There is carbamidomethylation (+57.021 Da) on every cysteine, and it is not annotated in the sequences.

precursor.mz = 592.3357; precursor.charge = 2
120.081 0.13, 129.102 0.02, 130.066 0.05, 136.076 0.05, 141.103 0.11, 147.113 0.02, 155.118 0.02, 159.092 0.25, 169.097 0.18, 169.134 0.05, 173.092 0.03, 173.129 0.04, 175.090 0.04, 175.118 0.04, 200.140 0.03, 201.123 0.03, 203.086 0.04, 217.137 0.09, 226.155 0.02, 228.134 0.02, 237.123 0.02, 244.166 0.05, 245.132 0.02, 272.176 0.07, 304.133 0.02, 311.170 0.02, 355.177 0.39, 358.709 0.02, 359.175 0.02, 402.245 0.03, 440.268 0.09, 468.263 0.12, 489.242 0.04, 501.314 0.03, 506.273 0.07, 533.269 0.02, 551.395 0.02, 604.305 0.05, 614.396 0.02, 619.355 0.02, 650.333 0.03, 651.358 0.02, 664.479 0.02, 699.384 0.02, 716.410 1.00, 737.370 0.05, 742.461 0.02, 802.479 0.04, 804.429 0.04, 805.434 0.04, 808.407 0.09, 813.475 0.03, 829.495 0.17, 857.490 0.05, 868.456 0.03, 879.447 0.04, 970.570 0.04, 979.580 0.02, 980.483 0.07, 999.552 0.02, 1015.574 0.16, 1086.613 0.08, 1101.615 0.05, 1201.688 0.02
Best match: PAWLPLPSFR
Probability correct: 99%
Molecular formula: C59H86N14O12; Calculated mass: 1182.6550 Da; Intensity explained: 64%; Backbone bonds with an ion: 7 of 9; Protein: Lanosterol 14-alpha demethylase (Cyp51a1, Q8K0C4); Location: 242-251; Neutral mass: 1182.657 Da
Identified fragments:
120.08: imm. F
141.10: a2+
159.09: imm. W
169.10: b2+
175.12: y1+
355.18: b3+
358.71: y6++
440.27: a4+
468.26: b4+
489.24: y4-NH3+
506.27: y4+
619.36: y5+
699.38: y6-NH3+
716.41: y6+
829.50: y7+
1015.57: y8+
1086.61: y9+

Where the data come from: In terms of species, the sample is from Mus musculus. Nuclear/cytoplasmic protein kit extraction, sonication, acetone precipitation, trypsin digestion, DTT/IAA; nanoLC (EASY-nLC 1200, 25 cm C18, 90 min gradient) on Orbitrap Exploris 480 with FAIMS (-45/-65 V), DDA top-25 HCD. Sample conditions: material: primary myoblasts; genotype: floxed control (Tnf flox); time: 2 days differentiation; extract: nuclear protein fraction. Cleaved with trypsin. The instrument in this experiment was Orbitrap Exploris 480; ions were fragmented by HCD.